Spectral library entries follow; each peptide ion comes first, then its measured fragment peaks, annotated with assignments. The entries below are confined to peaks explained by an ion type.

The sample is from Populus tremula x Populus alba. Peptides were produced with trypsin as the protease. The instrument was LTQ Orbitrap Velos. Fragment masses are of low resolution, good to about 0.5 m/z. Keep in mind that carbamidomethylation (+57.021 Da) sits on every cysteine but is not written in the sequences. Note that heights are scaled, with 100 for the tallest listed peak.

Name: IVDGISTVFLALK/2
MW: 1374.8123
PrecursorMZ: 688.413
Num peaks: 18
213.13 7 b2+
260.20 9 y2+
470.32 16 a5+
498.39 24 b5+
591.56 12 y5+
679.63 25 parent-H2O++
767.58 7 b8-H2O+
785.55 11 b8+
791.65 21 y7+
878.66 100 y8+
879.65 51 y8+ M+1
1031.71 8 y10-NH3+
1045.73 6 b10+
1048.79 9 y10+
1049.85 7 y10+ M+1
1116.79 8 b11+
1163.76 51 y11+
1164.85 29 y11+ M+1
Match confidence: near certain, 99%

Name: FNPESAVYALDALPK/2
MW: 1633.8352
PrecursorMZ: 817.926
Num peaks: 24
262.10 7 b2+
357.30 11 y3+
543.36 17 y5+
629.34 7 b6-NH3+
646.37 9 b6+
656.55 13 y6+
687.60 100 y13++
727.51 26 y7+
745.41 30 b7+
890.60 70 y8+
891.52 22 y8+ M+1
908.49 15 b8+
989.62 26 y9+
1060.80 9 y10+
1092.62 27 b10+
1093.56 14 b10+ M+1
1147.83 17 y11+
1261.63 10 b12-NH3+
1278.72 13 b12+
1373.87 36 y13+
1374.81 39 b13-NH3+
1375.82 10 b13-NH3+ M+1
1391.75 37 b13+
1392.69 17 b13+ M+1
Match confidence: near certain, 99%

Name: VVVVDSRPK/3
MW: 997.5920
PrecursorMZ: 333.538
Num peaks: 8
171.08 10 a2+
199.04 14 b2+ or b4++
244.15 26 y2+ or y4++
351.14 3 y6++
400.86 100 y7++
450.52 9 y8++
512.36 6 b5+
513.40 2 b5+ M+1
Match confidence: near certain, 99%

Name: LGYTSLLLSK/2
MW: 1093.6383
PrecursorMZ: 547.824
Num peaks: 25
171.10 7 b2+
234.06 12 y2+
334.09 10 b3+
347.24 25 y3+
417.25 10 b4-H2O+
435.23 13 b4+
462.90 40 y8++
504.22 16 b5-H2O+
538.96 100 parent-H2O++
573.44 11 y5+
635.34 6 b6+
660.39 48 y6+
661.53 13 y6+ M+1
748.42 12 b7+
761.48 56 y7+
762.57 21 y7+ M+1
843.51 9 b8-H2O+
844.60 3 b8-H2O+ M+1
861.50 14 b8+
862.52 7 b8+ M+1
924.65 35 y8+
925.60 16 y8+ M+1
930.66 4 b9-H2O+
964.63 3 y9-NH3+
981.59 13 y9+
Match confidence: near certain, 99%